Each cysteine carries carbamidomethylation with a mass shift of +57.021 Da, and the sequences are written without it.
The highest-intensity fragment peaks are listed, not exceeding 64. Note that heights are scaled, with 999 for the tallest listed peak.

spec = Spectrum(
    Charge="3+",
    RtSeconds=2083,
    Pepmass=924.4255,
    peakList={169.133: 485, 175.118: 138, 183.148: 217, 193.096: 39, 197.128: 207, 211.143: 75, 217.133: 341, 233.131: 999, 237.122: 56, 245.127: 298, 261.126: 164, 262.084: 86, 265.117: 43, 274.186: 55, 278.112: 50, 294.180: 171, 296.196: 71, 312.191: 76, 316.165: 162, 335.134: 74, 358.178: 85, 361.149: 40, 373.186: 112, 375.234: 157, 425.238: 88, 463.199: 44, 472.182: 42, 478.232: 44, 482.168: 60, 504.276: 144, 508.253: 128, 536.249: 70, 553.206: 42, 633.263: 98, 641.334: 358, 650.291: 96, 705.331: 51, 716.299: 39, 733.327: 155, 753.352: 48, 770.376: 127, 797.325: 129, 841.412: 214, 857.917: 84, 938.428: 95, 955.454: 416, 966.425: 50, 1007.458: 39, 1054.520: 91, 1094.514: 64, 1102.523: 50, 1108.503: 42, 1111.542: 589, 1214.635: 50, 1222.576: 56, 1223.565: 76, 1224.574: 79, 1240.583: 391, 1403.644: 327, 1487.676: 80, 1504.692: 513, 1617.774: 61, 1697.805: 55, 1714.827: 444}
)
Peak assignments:
y1+ +R	175.118
y2+ +V	274.186
y3+ +T	375.234
y4+ +E	504.276
y5+ +H	641.334
y6+ +E	770.376
y7+ +A	841.412
y8+ +N	955.454
y8++	478.232
y9+ +V	1054.520
y10+ +G	1111.542
y11+ +E	1240.583
y12+ +Y	1403.644
y13+ +T	1504.692
y14+ +I	1617.774
y15+ +P	1714.827
y15++	857.917
b2+ +M[Oxidation]L	261.126
b3+ +P	358.178
y6-NH3+	753.352
y8-NH3+	938.428
y10-NH3+	1094.514
y11-H2O+	1222.576
y11-NH3+	1223.565
y13-NH3+	1487.676
y15-NH3+	1697.805
b2-CH4SO+	197.128
b3-CH4SO+	294.180
a2+	233.131
LP-CO internal	183.148
LP internal	211.143
PF-CO internal	217.133
TY-CO internal	237.122
PF internal	245.127
NM[Oxidation] internal	262.084
TY internal	265.117
YN internal	278.112
PIT internal	312.191
PFA internal	316.165
GYN internal	335.134
PFAG internal	373.186
GYNM[Oxidation] internal	482.168
PFAGY internal	536.249
PFAGYN internal	650.291
y11-NH3+ isotope	1224.574
First choice: M[Oxidation]LPFAGYNM[Oxidation]PITYEGVNAEHETVR - 0.99
Molecular formula: C122H183N31O39S2 | Monoisotopic mass: 2770.2731 Da | Share of listed intensity explained: 83% | Bonds covered: 17 of 23 | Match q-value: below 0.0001 | Protein: Aminomethyltransferase (gcvT, A5FGS9) | Protein's organism: Flavobacterium johnsoniae | Order taken from the database: M1-L2, F4-M9

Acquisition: Taxonomy: Flavobacterium johnsoniae UW101. The sample: strain: UW101; material: soluble fraction; extract: SDS-PAGE gel bands, trypsin digest. Proteins were cut into peptides with trypsin. Instrument: Orbitrap Fusion Lumos.